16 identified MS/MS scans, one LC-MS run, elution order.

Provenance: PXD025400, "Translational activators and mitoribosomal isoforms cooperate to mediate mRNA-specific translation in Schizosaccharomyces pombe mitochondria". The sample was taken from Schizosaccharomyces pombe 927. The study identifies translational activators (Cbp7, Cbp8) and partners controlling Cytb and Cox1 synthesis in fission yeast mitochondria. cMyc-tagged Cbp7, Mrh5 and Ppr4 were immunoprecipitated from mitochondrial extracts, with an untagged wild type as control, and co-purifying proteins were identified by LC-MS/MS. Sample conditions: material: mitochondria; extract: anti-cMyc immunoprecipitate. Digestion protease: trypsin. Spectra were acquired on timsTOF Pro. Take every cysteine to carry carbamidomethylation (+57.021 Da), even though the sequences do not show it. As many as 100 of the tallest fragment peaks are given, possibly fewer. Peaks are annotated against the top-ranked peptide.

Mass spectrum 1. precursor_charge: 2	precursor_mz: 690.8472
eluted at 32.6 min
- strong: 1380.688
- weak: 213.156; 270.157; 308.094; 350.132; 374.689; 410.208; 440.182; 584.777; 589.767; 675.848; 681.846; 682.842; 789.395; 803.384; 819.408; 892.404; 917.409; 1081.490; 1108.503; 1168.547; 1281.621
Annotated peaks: [(374.69, "y6(2+)"), (819.41, "y7 +A"), (410.21, "y7(2+)"), (1168.55, "y10 +AYD"), (584.78, "y10(2+)"), (1281.62, "y11 +L"), (917.41, "y8-NH3"), (681.85, "precursor-H2O(2+)"), (1380.69, "precursor")]
Best hit: VLAYDASNESRR
Posterior probability: 0.90
Formula: C57H93N19O21; Theoretical neutral mass: 1379.6793 Da; Bond coverage: 4 of 11; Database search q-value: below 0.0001; Organism: Schizosaccharomyces pombe; Neutral mass: 1379.680 Da

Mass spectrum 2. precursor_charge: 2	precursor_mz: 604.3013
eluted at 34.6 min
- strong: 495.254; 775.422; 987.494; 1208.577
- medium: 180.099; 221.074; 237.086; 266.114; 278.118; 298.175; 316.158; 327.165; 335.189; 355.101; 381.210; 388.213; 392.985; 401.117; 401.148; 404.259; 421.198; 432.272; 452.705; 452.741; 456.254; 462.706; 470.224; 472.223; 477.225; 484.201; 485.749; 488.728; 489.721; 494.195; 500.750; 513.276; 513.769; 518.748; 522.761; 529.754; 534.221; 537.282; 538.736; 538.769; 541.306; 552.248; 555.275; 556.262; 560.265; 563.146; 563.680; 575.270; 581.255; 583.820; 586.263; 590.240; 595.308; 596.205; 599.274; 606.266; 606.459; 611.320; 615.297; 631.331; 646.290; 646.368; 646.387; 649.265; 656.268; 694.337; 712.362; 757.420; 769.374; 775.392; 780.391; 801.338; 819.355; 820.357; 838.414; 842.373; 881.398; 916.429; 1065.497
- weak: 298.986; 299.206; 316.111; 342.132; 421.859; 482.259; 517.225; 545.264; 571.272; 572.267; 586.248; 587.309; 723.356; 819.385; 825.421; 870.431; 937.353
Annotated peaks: [(646.37, "y5"), (775.42, "y6 +E"), (388.21, "y6(2+)"), (987.49, "y8 +PD"), (522.76, "y9(2+) +G"), (819.36, "b7"), (757.42, "y6-H2O"), (485.75, "y8-NH3(2+)"), (801.34, "b7-H2O")]
Best hit: YGPDEKELEK
Posterior probability: 0.90
Formula: C53H82N12O20; Theoretical neutral mass: 1206.5768 Da; Bond coverage: 5 of 9; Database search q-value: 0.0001; Organism: Schizosaccharomyces pombe; Neutral mass: 1206.588 Da

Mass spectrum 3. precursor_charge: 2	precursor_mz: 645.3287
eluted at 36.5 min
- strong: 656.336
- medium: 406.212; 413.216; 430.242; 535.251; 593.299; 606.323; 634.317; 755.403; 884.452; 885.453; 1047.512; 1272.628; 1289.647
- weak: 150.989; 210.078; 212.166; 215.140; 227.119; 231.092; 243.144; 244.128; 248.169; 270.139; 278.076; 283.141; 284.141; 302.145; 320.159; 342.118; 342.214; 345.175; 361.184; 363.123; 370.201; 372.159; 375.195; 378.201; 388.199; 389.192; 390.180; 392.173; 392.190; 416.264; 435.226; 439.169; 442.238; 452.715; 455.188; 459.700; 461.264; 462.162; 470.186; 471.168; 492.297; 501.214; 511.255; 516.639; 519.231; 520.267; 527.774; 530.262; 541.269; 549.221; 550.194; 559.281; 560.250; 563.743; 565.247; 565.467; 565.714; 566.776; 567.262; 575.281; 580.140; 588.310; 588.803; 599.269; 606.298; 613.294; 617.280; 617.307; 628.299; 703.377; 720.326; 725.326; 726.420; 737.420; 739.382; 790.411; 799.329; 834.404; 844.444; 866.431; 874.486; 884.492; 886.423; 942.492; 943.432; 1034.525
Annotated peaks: [(430.24, "y4"), (559.28, "y5 +E"), (656.34, "y6 +P"), (755.40, "y7 +V"), (378.20, "y7(2+)"), (884.45, "y8 +E"), (1047.51, "y9 +Y"), (588.31, "y10(2+) +K"), (243.14, "b2 +NK"), (406.21, "b3 +Y"), (535.25, "b4 +E"), (634.32, "b5 +V"), (413.22, "y4-NH3"), (541.27, "y5-H2O"), (320.16, "y6-NH3(2+)"), (866.43, "y8-H2O"), (388.20, "b3-H2O"), (606.32, "a5"), (1289.65, "precursor")]
Best hit: NKYEVPEPGTR
Posterior probability: 0.99
Formula: C56H88N16O19; Theoretical neutral mass: 1288.6412 Da; Bond coverage: 7 of 10; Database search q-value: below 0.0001; Organism: Schizosaccharomyces pombe; Neutral mass: 1288.643 Da

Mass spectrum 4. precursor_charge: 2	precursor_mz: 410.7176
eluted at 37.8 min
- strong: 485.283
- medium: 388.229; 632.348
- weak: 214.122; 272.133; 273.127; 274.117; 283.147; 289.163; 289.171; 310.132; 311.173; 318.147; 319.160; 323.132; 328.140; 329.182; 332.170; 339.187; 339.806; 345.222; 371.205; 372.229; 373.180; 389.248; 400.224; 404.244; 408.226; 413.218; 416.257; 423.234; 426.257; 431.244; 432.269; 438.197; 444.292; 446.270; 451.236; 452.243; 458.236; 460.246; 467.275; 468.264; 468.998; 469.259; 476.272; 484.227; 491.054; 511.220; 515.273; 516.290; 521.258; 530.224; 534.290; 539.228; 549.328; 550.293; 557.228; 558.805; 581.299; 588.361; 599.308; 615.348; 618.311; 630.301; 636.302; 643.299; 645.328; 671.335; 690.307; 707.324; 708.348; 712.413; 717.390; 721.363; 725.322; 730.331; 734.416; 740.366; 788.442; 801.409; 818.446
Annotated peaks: [(289.16, "y2 +NR"), (388.23, "y3 +V"), (485.28, "y4 +P"), (632.35, "y5 +F"), (272.13, "y2-NH3"), (371.21, "y3-NH3"), (467.28, "y4-H2O"), (468.26, "y4-NH3"), (318.15, "b3-H2O"), (311.17, "int PVN")]
Best hit: STFPVNR
Posterior probability: 0.98
Formula: C36H57N11O11; Theoretical neutral mass: 819.4239 Da; Bond coverage: 4 of 6; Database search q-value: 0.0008; Organism: Schizosaccharomyces pombe; Neutral mass: 819.421 Da

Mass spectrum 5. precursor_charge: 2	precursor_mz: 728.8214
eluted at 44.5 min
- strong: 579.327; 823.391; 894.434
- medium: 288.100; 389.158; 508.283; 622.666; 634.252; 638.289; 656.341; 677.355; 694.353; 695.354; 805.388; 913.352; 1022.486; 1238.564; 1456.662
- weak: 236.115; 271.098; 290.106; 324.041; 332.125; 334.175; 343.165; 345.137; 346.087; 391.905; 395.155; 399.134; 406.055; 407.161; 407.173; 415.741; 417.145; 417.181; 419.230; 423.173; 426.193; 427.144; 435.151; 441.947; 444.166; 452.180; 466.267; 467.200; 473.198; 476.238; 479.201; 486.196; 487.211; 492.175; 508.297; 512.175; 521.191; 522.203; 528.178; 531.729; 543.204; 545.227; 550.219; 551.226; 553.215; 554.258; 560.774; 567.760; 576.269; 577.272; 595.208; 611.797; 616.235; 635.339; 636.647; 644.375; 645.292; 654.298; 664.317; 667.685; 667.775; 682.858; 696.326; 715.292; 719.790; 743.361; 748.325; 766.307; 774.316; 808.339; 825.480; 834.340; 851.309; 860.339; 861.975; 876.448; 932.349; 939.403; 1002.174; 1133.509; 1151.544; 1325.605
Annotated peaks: [(508.28, "y4"), (579.33, "y5 +A"), (694.35, "y6 +D"), (823.39, "y7 +E"), (894.43, "y8 +A"), (1022.49, "y9 +Q"), (1151.54, "y10 +E"), (576.27, "y10(2+)"), (1238.56, "y11 +S"), (1325.61, "y12 +S"), (435.15, "b4"), (634.25, "b6 +QA"), (805.39, "y7-H2O"), (1133.51, "y10-H2O"), (567.76, "y10-NH3(2+)"), (654.30, "y12-H2O(2+)"), (288.10, "b3-H2O"), (417.15, "b4-H2O"), (616.24, "b6-H2O"), (407.16, "a4"), (334.18, "int AYV")]
Best hit: MSSEQAEDAAYVR
Posterior probability: 0.99
Formula: C59H93N17O24S; Theoretical neutral mass: 1455.6300 Da; Bond coverage: 9 of 12; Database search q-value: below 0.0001; Organism: Schizosaccharomyces pombe; Neutral mass: 1455.628 Da

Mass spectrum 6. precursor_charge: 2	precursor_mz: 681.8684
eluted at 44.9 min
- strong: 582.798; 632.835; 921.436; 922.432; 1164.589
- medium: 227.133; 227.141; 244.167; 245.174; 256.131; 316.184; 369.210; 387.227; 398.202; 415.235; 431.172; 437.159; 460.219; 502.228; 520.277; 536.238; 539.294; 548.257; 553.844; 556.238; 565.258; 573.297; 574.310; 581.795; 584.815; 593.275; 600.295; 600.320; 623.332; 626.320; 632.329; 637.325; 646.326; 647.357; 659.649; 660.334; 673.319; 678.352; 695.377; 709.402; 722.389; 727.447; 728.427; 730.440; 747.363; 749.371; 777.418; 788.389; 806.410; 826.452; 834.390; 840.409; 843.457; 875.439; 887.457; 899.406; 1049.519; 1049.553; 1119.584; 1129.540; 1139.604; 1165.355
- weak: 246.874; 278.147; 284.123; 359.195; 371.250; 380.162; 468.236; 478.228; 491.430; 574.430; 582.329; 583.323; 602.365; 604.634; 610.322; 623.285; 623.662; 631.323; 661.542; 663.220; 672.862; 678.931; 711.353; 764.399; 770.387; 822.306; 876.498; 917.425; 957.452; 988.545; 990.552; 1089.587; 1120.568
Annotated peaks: [(244.17, "y2 +PK"), (359.20, "y3 +D"), (728.43, "y6 +KIQ"), (843.46, "y7 +D"), (1164.59, "y10 +SSF"), (582.80, "y10(2+)"), (632.33, "y11(2+) +V"), (520.28, "b5"), (876.50, "b8 +DKI"), (1119.58, "b10 +QD"), (227.14, "y2-NH3"), (582.33, "y5-H2O"), (623.33, "y11-H2O(2+)"), (600.30, "b11-NH3(2+)"), (672.86, "precursor-H2O(2+)"), (478.23, "int SFDK")]
Best hit: VVSSFDKIQDPK
Posterior probability: 0.99
Formula: C61H99N15O20; Theoretical neutral mass: 1361.7191 Da; Bond coverage: 7 of 11; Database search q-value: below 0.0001; Organism: Schizosaccharomyces pombe; Neutral mass: 1361.722 Da

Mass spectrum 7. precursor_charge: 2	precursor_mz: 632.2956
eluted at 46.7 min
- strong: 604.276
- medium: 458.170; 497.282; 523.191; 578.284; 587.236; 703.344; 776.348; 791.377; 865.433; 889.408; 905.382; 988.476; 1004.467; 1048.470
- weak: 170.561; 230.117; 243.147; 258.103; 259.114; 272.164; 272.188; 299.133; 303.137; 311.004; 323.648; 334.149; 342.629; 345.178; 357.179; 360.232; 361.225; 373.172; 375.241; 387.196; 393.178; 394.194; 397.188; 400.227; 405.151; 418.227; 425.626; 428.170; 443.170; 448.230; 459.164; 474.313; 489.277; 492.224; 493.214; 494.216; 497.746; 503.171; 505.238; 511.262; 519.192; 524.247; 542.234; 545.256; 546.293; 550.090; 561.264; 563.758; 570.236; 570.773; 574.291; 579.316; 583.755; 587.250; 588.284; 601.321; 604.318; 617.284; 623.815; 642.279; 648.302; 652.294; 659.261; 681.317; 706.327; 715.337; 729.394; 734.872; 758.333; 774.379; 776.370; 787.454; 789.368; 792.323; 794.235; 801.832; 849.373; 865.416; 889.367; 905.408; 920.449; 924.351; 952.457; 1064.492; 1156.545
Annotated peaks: [(393.18, "y3 +MDK"), (604.28, "y5 +PN"), (703.34, "y6 +V"), (774.38, "y7 +A"), (889.41, "y8 +D"), (988.48, "y9 +V"), (587.25, "y5-NH3"), (357.18, "b4-H2O"), (373.17, "int SVDA"), (458.17, "int PNMD")]
Best hit: STSVDAVPNMDK
Posterior probability: 0.99
Formula: C51H86N14O21S; Theoretical neutral mass: 1262.5813 Da; Bond coverage: 6 of 11; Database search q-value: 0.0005; Organism: Schizosaccharomyces pombe; Neutral mass: 1262.577 Da

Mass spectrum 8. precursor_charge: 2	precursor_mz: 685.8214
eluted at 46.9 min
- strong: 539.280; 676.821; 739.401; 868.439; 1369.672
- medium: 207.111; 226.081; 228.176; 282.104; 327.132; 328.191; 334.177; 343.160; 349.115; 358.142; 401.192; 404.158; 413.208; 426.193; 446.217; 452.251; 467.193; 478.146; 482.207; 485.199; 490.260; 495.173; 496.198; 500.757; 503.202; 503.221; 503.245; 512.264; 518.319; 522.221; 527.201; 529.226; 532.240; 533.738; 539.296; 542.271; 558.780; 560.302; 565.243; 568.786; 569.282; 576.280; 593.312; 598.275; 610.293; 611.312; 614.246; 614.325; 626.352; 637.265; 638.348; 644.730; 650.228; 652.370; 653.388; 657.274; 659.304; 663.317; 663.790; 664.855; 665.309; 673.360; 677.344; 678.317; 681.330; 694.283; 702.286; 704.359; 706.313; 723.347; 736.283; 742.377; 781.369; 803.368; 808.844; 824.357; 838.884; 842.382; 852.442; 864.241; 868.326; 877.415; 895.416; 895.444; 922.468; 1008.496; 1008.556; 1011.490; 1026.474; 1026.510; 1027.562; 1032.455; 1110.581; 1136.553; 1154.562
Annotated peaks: [(452.25, "y4"), (539.28, "y5 +S"), (652.37, "y6 +I"), (739.40, "y7 +S"), (868.44, "y8 +E"), (1026.51, "y10 +GT"), (1154.56, "y11 +Q"), (503.20, "b5"), (1008.50, "y10-H2O"), (1136.55, "y11-H2O"), (568.79, "y11-H2O(2+)"), (569.28, "y11-NH3(2+)"), (327.13, "b3-H2O"), (485.20, "b5-H2O"), (614.25, "b6-H2O"), (676.82, "precursor-H2O(2+)")]
Best hit: ESQGTESISFASK
Posterior probability: 0.99
Formula: C57H91N15O24; Theoretical neutral mass: 1369.6361 Da; Bond coverage: 7 of 12; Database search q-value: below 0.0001; Organism: Schizosaccharomyces pombe; Neutral mass: 1369.628 Da

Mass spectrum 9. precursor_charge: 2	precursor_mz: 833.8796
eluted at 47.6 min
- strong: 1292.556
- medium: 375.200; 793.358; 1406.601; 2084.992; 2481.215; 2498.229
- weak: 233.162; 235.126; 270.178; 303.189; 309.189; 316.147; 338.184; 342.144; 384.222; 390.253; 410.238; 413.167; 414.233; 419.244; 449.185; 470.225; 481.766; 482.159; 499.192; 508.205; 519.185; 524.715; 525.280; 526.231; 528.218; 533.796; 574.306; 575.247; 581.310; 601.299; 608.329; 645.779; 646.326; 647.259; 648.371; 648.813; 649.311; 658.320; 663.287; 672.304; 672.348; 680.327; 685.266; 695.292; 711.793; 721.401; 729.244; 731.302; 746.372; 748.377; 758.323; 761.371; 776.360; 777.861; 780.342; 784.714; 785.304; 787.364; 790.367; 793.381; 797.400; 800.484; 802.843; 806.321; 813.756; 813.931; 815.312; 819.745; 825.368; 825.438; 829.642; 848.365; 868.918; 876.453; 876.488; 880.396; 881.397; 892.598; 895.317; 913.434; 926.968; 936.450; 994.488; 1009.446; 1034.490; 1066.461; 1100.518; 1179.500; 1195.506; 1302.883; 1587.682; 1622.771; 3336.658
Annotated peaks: [(649.31, "y6"), (793.36, "y8 +GS"), (880.40, "y9 +S"), (1009.45, "y10 +E"), (1066.46, "y11 +G"), (1195.51, "y12 +E"), (1292.56, "y13 +P"), (1406.60, "y14 +N"), (375.20, "b3 +IFN"), (601.30, "b5 +PE"), (658.32, "b6 +G"), (787.36, "b7 +E"), (695.29, "y14-NH3(2+)"), (233.16, "a2"), (825.37, "precursor-NH3(2+)"), (413.17, "int PEGE")]
Best hit: IFNPEGESGSCAAATR
Posterior probability: 0.99
Formula: C68H107N21O26S; Theoretical neutral mass: 1665.7417 Da; Bond coverage: 8 of 15; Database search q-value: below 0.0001; Organism: Schizosaccharomyces pombe; Neutral mass: 1665.745 Da

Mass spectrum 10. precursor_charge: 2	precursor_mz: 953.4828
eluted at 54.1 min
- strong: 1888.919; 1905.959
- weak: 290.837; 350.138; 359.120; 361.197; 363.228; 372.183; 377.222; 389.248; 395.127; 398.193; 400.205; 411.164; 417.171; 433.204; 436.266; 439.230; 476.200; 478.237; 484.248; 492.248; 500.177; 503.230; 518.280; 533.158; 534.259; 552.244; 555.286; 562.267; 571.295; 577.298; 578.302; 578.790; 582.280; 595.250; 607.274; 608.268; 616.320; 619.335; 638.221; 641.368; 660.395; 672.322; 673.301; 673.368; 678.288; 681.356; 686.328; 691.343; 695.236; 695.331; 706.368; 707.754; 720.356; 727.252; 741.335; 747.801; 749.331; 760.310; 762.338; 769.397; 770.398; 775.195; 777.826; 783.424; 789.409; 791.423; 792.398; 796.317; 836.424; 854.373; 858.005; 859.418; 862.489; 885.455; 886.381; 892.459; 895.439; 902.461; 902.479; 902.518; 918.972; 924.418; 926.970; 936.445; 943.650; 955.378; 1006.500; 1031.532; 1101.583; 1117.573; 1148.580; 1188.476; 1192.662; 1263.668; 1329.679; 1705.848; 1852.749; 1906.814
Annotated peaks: [(361.20, "y2 +WR"), (562.27, "y4 +SN"), (789.41, "y6 +VQ"), (902.48, "y7 +I"), (1101.58, "y9 +AQ"), (1329.68, "y11 +NN"), (836.42, "y14(2+) +DKV"), (350.14, "b3 +AYD"), (478.24, "b4 +K"), (577.30, "b5 +V"), (691.34, "b6 +N"), (1117.57, "b10"), (672.32, "y5-H2O"), (673.30, "y5-NH3"), (885.46, "y7-NH3"), (706.37, "y12-NH3(2+)"), (770.40, "y13-NH3(2+)"), (1905.96, "precursor")]
Best hit: AYDKVNNAQIVQSNWR
Posterior probability: 0.90
Formula: C83H128N26O26; Theoretical neutral mass: 1904.9493 Da; Bond coverage: 10 of 15; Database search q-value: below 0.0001; Organism: Schizosaccharomyces pombe; Neutral mass: 1904.951 Da

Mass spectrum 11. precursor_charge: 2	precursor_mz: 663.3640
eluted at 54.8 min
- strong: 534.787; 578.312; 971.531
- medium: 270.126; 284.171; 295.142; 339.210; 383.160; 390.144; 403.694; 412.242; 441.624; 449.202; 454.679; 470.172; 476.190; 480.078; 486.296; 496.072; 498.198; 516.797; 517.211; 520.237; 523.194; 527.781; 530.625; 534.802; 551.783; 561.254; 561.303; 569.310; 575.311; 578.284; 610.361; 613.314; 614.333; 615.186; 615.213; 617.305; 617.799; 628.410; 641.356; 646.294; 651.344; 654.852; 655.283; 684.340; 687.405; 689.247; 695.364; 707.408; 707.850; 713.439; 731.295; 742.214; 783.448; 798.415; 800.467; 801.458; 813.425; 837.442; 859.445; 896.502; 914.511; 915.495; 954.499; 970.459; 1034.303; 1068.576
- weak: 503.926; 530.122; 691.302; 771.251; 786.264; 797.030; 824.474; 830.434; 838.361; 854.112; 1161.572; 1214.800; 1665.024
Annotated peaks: [(713.44, "y6"), (800.47, "y7 +S"), (914.51, "y8 +N"), (971.53, "y9 +G"), (1068.58, "y10 +P"), (578.31, "y11(2+) +S"), (896.50, "y8-H2O"), (954.50, "y9-NH3"), (569.31, "y11-H2O(2+)"), (654.85, "precursor-NH3(2+)")]
Best hit: VASPGNSSPLQLR
Posterior probability: 0.99
Formula: C56H96N18O19; Theoretical neutral mass: 1324.7099 Da; Bond coverage: 6 of 12; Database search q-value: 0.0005; Organism: Schizosaccharomyces pombe; Neutral mass: 1324.713 Da

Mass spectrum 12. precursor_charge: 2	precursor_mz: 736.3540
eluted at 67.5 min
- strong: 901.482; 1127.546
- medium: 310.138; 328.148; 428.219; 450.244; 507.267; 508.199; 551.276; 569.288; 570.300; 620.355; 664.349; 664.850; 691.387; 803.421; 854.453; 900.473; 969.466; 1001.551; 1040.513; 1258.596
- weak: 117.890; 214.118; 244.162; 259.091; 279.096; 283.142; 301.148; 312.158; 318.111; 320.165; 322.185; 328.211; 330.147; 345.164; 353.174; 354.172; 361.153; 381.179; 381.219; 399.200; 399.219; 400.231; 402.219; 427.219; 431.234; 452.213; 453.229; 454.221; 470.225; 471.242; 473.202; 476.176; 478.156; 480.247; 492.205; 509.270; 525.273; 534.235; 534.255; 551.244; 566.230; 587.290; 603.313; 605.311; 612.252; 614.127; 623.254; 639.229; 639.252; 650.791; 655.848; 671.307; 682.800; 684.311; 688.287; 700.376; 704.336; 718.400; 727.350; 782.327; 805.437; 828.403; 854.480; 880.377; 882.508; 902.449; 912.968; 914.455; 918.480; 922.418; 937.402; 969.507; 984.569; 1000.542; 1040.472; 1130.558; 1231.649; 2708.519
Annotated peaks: [(322.19, "y2 +FR"), (450.24, "y3 +Q"), (507.27, "y4 +G"), (620.36, "y5 +I"), (691.39, "y6 +A"), (854.45, "y7 +Y"), (969.47, "y8 +D"), (1040.51, "y9 +A"), (1127.55, "y10 +S"), (1258.60, "y11 +M"), (214.12, "b3 +AAA"), (345.16, "b4 +M"), (603.31, "y5-NH3"), (727.35, "precursor-H2O(2+)"), (361.15, "int AAMS")]
Best hit: AAAMSADYAIGQFR
Posterior probability: 0.99
Formula: C64H98N18O20S; Theoretical neutral mass: 1470.6925 Da; Bond coverage: 10 of 13; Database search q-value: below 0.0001; Organism: Schizosaccharomyces pombe; Neutral mass: 1470.693 Da

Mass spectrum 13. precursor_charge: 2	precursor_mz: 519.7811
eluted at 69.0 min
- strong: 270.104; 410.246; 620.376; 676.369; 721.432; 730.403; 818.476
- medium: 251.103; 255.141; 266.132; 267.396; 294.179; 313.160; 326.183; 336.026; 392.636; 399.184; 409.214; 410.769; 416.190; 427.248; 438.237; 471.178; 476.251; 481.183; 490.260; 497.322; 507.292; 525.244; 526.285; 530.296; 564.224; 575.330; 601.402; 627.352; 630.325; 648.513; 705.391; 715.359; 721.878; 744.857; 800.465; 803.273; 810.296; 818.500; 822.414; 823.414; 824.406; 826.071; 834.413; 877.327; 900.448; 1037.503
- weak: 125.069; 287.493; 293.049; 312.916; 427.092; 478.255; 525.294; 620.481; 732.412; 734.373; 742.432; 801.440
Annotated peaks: [(294.18, "y2 +FK"), (507.29, "y4 +NV"), (620.38, "y5 +L"), (818.48, "y7 +PT"), (490.26, "y4-NH3"), (800.47, "y7-H2O")]
Best hit: GYPTLNVFK
Posterior probability: 0.99
Formula: C50H75N11O13; Theoretical neutral mass: 1037.5546 Da; Bond coverage: 4 of 8; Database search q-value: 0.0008; Organism: Schizosaccharomyces pombe; Neutral mass: 1037.548 Da

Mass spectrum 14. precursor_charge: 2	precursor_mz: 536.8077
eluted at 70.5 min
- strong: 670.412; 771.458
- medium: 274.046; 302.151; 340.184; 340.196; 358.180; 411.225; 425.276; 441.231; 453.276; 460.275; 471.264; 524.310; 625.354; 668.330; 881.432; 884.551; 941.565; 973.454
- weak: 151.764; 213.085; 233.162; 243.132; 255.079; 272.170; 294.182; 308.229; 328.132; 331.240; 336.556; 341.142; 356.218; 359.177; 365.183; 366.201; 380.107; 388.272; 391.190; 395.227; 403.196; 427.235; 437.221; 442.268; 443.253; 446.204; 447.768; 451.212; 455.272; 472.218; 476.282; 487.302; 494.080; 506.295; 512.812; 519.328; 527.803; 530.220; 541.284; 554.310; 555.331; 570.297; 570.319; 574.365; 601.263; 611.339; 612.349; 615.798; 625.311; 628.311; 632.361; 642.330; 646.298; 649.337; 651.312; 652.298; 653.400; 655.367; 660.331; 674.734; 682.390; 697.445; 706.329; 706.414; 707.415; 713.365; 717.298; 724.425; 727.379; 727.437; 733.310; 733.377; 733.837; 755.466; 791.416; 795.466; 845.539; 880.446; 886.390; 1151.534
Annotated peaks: [(460.28, "y4"), (670.41, "y6 +PL"), (771.46, "y7 +T"), (884.55, "y8 +L"), (941.57, "y9 +G"), (302.15, "b3 +MGL"), (403.20, "b4 +T"), (442.27, "y4-H2O"), (443.25, "y4-NH3"), (527.80, "precursor-H2O(2+)"), (340.18, "int PLE"), (356.22, "int LEI"), (425.28, "int LTPL"), (441.23, "int TPLE"), (524.31, "int PLEIA")]
Best hit: MGLTPLEIAK
Posterior probability: 0.99
Formula: C48H85N11O14S; Theoretical neutral mass: 1071.5998 Da; Bond coverage: 5 of 9; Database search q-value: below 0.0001; Organism: Schizosaccharomyces pombe; Neutral mass: 1071.601 Da

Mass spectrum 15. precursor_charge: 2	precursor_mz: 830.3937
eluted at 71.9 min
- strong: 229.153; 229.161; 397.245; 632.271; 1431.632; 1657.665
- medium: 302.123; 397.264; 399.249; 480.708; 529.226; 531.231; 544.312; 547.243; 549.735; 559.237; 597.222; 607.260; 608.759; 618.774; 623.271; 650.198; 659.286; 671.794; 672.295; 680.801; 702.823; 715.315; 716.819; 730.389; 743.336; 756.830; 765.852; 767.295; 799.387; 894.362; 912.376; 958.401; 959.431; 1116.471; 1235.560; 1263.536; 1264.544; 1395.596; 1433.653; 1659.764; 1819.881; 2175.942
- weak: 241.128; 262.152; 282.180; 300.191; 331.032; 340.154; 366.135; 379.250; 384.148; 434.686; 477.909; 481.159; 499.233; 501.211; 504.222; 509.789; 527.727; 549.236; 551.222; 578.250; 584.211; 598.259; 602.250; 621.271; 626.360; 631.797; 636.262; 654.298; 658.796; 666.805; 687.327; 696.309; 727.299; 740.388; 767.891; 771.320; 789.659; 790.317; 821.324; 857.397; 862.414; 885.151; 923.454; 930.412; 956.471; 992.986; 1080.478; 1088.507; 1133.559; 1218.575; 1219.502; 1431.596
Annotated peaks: [(229.15, "y2 +PI"), (300.19, "y3 +A"), (397.25, "y4 +P"), (544.31, "y5 +F"), (715.32, "b5"), (958.40, "b7 +EN"), (1116.47, "b9 +GT"), (1263.54, "b10 +F"), (632.27, "b10(2+)"), (680.80, "b11(2+) +P"), (1431.63, "b12 +A"), (282.18, "y3-H2O"), (799.39, "y8-NH3"), (549.74, "b9-H2O(2+)"), (623.27, "b10-H2O(2+)"), (671.79, "b11-H2O(2+)"), (672.30, "b11-NH3(2+)"), (930.41, "a7"), (1264.54, "b10 iso1")]
Best hit: WDEQRENGTFPAPI
Posterior probability: 0.90
Formula: C74H106N20O24; Theoretical neutral mass: 1658.7689 Da; Bond coverage: 6 of 13; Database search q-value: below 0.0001; Organism: Schizosaccharomyces pombe; Neutral mass: 1658.773 Da

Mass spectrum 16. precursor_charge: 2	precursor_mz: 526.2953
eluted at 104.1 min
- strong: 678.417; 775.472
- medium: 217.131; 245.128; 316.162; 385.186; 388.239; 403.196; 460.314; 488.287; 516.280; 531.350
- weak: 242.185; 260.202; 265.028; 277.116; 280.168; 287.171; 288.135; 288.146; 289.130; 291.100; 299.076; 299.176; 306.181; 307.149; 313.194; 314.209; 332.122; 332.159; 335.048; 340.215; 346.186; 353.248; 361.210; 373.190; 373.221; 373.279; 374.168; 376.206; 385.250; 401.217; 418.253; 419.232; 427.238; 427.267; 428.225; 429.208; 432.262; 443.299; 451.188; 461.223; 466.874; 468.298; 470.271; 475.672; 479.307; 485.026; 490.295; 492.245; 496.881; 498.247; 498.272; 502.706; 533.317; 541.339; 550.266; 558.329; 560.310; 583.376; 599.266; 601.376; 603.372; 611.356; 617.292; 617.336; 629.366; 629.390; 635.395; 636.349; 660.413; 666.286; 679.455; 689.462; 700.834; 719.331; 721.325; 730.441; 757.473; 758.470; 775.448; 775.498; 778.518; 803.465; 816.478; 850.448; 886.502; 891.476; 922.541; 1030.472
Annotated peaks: [(260.20, "y2 +LK"), (373.28, "y3 +L"), (460.31, "y4 +S"), (531.35, "y5 +A"), (678.42, "y6 +F"), (775.47, "y7 +P"), (388.24, "y7(2+)"), (922.54, "y8 +F"), (277.12, "b2 +(+42.01)-SF"), (374.17, "b3 +P"), (242.19, "y2-H2O"), (660.41, "y6-H2O"), (757.47, "y7-H2O"), (217.13, "int FP-CO"), (245.13, "int FP"), (314.21, "int SLL"), (403.20, "int PFAS"), (419.23, "int FASL"), (516.28, "int PFASL"), (629.37, "int PFASLL")]
Best hit: (+42.01)-SFPFASLLK
Posterior probability: 0.99
Formula: C52H78N10O13; Theoretical neutral mass: 1050.5750 Da; Bond coverage: 7 of 8; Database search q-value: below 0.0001; Organism: Schizosaccharomyces pombe; Neutral mass: 1050.576 Da